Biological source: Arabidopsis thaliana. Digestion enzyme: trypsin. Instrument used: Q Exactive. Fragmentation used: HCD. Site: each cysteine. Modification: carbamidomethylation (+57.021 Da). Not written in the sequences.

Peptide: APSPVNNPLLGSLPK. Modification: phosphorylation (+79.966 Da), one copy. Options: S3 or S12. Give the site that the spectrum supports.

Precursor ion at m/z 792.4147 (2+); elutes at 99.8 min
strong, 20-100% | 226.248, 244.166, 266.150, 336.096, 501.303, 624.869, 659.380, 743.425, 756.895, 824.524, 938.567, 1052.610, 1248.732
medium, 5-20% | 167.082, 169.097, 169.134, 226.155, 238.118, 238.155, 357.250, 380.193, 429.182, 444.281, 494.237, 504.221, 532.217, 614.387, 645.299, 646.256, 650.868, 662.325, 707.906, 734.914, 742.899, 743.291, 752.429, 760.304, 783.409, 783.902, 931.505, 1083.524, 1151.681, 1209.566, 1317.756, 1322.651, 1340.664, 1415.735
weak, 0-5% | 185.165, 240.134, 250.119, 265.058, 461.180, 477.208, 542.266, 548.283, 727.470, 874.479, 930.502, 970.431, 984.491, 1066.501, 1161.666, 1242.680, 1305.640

Checked against y8 at 824.524, y10 at 1052.610 and y12 at 1248.732: S3 fits, no fit for S12. S3 bears the modification, and the peptide is APS(+79.97)PVNNPLLGSLPK.

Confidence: high
Peak assignments:
- 169.097: b2
- 226.155: y2-18
- 238.118: b3-98
- 244.166: y2
- 265.058: int PS(+79.97)
- 336.096: b3
- 357.250: y3
- 444.281: y4
- 461.180: int PS(+79.97)PV
- 501.303: y5
- 504.221: a5
- 532.217: b5
- 548.283: b6-98
- 614.387: y6
- 624.869: y12^2
- 646.256: b6
- 659.380: y13-98^2
- 662.325: b7-98
- 707.906: y14-98^2
- 727.470: y7
- 743.425: precursor-98^2
- 756.895: y14^2
- 760.304: b7
- 783.409: precursor-18^2
- 783.902: precursor-17^2
- 824.524: y8
- 938.567: y9
- 970.431: b9
- 1052.610: y10
- 1066.501: b10-17
- 1083.524: b10
- 1151.681: y11
- 1209.566: b12-18
- 1242.680: b13-98
- 1248.732: y12
- 1317.756: y13-98
- 1322.651: b13-18
- 1340.664: b13
- 1415.735: y13